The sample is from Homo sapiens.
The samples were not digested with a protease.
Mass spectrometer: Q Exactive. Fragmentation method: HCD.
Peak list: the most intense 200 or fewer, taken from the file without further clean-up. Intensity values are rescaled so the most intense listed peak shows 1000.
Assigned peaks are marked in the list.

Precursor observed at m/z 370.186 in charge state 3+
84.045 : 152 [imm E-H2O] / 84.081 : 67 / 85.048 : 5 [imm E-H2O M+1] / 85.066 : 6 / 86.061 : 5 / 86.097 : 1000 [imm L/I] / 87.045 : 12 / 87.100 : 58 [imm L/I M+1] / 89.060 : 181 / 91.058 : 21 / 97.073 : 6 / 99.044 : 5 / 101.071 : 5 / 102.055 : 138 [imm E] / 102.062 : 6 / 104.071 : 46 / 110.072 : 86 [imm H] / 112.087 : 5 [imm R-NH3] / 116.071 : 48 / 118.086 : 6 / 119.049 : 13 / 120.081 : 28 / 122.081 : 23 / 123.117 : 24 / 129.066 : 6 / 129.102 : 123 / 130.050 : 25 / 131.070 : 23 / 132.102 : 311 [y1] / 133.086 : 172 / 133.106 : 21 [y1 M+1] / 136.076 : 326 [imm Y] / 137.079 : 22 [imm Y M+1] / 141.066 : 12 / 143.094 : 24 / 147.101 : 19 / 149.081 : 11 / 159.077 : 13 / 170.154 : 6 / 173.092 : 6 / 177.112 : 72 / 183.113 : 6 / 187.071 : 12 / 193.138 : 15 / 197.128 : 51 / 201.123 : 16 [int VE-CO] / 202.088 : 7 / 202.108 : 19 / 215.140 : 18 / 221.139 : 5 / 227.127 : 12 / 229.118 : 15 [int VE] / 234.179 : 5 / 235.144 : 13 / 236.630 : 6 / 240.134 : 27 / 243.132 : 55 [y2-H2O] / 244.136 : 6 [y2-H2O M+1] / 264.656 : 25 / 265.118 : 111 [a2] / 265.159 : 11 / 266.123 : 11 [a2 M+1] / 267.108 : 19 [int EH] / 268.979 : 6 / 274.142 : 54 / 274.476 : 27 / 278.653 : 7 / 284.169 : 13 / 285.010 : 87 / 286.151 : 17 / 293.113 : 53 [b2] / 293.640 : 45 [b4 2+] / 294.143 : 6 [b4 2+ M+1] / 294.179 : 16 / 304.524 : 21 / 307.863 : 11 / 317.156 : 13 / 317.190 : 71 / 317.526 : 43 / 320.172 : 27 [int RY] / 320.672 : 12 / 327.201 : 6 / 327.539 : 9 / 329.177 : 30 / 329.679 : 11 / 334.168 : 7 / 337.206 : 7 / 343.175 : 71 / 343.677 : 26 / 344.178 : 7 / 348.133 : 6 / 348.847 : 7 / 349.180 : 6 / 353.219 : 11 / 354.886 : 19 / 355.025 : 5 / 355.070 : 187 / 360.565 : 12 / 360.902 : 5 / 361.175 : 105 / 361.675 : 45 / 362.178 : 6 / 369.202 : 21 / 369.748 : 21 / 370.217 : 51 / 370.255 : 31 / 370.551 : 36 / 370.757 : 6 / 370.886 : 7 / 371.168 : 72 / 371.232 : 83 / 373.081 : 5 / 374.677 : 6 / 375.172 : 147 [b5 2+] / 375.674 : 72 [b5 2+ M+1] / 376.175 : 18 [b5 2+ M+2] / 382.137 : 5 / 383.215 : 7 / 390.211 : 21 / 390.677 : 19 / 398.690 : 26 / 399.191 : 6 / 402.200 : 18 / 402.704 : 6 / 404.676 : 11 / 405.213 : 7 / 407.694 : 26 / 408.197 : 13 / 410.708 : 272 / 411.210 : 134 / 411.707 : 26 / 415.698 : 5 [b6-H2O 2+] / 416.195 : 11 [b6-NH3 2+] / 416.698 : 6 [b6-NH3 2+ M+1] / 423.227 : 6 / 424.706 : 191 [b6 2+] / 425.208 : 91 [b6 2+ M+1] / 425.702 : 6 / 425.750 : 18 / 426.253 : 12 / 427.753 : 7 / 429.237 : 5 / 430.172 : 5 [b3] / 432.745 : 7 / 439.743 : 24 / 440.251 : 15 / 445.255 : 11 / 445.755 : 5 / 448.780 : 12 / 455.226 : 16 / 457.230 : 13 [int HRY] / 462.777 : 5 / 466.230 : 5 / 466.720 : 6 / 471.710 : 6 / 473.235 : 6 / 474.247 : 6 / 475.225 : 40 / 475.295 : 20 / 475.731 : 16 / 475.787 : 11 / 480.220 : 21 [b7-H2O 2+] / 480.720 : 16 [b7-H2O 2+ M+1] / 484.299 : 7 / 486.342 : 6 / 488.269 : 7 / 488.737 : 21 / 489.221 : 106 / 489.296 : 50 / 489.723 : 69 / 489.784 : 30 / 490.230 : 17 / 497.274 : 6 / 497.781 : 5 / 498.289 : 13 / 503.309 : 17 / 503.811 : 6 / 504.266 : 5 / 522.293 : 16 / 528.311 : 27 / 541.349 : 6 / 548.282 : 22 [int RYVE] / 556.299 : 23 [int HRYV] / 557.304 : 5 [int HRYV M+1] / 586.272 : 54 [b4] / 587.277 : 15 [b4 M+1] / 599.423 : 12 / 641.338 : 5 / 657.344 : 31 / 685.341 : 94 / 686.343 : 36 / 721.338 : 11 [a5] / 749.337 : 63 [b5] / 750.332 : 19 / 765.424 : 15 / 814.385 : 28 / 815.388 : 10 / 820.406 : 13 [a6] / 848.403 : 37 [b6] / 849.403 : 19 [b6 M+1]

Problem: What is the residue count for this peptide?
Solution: Peptide length = 8 residues.

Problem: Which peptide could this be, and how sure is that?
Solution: YEHRYVEL
Chance of being right: 0.95

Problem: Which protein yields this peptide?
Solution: Heterogeneous nuclear ribonucleoprotein H (HNRNPH1, P31943), residues 372 to 379.

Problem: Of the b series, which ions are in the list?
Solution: b2, b3, b4, b5 and b6.

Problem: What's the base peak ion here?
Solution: The m/z 86.097 peak is imm L/I, meaning the immonium ion of leucine or isoleucine.

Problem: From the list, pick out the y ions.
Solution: y1.